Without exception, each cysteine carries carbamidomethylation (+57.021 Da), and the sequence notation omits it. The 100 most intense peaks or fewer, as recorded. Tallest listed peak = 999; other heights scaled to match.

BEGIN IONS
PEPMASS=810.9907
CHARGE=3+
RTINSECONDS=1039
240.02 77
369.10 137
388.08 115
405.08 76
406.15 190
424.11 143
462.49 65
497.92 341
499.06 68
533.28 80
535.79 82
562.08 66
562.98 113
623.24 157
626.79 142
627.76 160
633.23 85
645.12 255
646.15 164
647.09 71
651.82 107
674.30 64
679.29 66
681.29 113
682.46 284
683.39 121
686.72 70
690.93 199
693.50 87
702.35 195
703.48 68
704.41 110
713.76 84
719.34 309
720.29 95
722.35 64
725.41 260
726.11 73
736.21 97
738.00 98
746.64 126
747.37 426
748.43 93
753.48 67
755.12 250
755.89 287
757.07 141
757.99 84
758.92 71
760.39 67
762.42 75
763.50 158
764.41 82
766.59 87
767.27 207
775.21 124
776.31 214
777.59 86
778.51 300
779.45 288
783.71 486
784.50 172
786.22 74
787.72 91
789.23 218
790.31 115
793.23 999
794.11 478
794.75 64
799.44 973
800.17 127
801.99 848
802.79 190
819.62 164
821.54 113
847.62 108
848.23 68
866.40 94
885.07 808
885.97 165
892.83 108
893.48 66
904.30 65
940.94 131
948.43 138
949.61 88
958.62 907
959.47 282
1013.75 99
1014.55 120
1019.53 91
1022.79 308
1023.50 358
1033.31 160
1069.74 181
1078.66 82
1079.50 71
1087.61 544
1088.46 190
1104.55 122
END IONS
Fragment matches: 958.62 -> y15 2+, 885.07 -> y14 2+, 1087.61 -> y17 2+, 783.71 -> b12 2+, 497.92 -> y8 2+, 719.34 -> y6, 1022.79 -> y16 2+, 776.31 -> b6-H2O, 690.93 -> y11 2+, 819.62 -> y13 2+, 1033.31 -> b8-H2O, 626.79 -> y10 2+, 369.10 -> b3-H2O, 720.29 -> y6 13C, 866.40 -> y7, 1078.66 -> b17 2+ or y17-H2O 2+, 533.28 -> y4, 240.02 -> b2-H2O, 405.08 -> y3, 904.30 -> b7-H2O
Shortlist:
#1 EQEEM[+15.9949]MQEQEEKM[+15.9949]GEQEEK (uncertain, 60%)
#2 EQEEMM[+15.9949]QEQEEKM[+15.9949]GEQEEK (uncertain, 40%)
Too few site-determining ions to place the modification firmly.

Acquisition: Sample details: run type: standard; material: synthetic tryptic peptide pool. Acquired on Orbitrap Fusion ETD with CID. Fragments were measured at unit resolution, so match them within 0.5 m/z. Origin: chemical peptide synthesis.